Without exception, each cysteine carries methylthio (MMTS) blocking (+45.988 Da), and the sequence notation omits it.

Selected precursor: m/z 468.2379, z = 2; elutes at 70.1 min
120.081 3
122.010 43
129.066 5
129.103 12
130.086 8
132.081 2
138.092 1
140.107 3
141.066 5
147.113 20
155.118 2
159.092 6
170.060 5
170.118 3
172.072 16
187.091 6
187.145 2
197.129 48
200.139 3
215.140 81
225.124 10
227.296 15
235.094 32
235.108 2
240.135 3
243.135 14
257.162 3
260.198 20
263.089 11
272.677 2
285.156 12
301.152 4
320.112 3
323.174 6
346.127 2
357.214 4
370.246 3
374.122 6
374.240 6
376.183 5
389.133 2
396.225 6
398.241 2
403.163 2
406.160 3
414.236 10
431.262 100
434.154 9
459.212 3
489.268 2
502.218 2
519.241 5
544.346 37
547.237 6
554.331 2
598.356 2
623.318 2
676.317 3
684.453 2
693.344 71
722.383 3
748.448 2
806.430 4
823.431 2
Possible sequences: {"ELCIGNLK": 0.50, "ELCLGNLK": 0.50}
Neutral mass: 934.461 Da
Annotation (first sequence): 129.103 (y1-H2O+) | 130.086 (y1-NH3+) | 147.113 (y1+) | 172.072 (GN internal) | 215.140 (a2+) | 225.124 (b2-H2O+) | 235.094 (LC-CO internal) | 243.135 (b2+) | 260.198 (y2+) | 263.089 (LC internal) | 272.677 (y5++) | 285.156 (IGN internal) | 320.112 (CIG internal) | 357.214 (y3-NH3+) | 374.122 (b3-H2O+) | 374.240 (y3+) | 398.241 (IGNL internal) | 414.236 (y4-NH3+) | 431.262 (y4+) | 434.154 (CIGN internal) | 544.346 (y5+) | 676.317 (y6-NH3+) | 693.344 (y6+) | 806.430 (y7+)

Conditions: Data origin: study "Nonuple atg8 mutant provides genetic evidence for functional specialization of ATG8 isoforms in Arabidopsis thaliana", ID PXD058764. The analysed material came from Arabidopsis thaliana. Digestion protease: trypsin. The mass spectrometer used was Orbitrap Exploris 480, with HCD as the fragmentation method.